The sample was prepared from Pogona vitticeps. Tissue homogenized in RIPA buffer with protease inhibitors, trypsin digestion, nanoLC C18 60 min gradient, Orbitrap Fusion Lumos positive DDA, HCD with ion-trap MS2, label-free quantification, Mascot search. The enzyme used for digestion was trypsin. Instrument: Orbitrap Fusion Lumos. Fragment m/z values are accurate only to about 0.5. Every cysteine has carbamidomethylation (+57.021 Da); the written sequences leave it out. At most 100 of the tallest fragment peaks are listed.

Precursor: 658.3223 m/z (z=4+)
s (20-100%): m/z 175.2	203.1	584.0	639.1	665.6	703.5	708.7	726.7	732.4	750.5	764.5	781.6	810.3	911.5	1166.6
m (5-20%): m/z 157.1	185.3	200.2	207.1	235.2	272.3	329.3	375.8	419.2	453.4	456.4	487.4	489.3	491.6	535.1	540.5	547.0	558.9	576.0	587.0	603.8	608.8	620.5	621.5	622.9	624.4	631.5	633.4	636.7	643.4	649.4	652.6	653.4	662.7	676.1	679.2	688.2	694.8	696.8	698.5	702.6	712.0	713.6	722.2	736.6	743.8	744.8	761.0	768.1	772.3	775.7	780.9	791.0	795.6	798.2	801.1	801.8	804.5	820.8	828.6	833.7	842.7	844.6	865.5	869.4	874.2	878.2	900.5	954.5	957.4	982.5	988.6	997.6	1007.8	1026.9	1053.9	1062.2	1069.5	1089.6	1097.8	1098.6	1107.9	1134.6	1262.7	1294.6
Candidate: TTSFAESCKPVQQPSAFGSMKVSR
Est. probability: 99%
Formula: C112H180N32O37S2 | Calculated monoisotopic mass: 2629.2629 Da | Precursor mass error: -1.0 ppm | Explained intensity: 48% | Cleavages seen: 15 of 23 | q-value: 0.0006 | Taxon: Pogona vitticeps | Precursor neutral mass: 2629.260 Da | Order not shown by the fragments: S3-F4, E6-S7, K9-V11, G18-S19, K21-S23
Ion assignments:
ion	m/z
y1-H2O+	157.1
y1+	175.2
b2+	203.1
b4-H2O+	419.2
y8++	456.4
y4+	489.3
y11++	584.0
y5+	620.5
y17+++	636.7
y12-H2O++	639.1
y19+++	708.7
y13++	712.0
y20+++	732.4
y7+	764.5
b14++	781.6
y15-H2O++	801.1
y15++ or y22+++	810.3
y16++	874.2
y8+	911.5
y9+	982.5
y18-H2O++	988.6
y19++	1062.2
y10+	1069.5
y20++	1097.8
y11+	1166.6
y12+	1294.6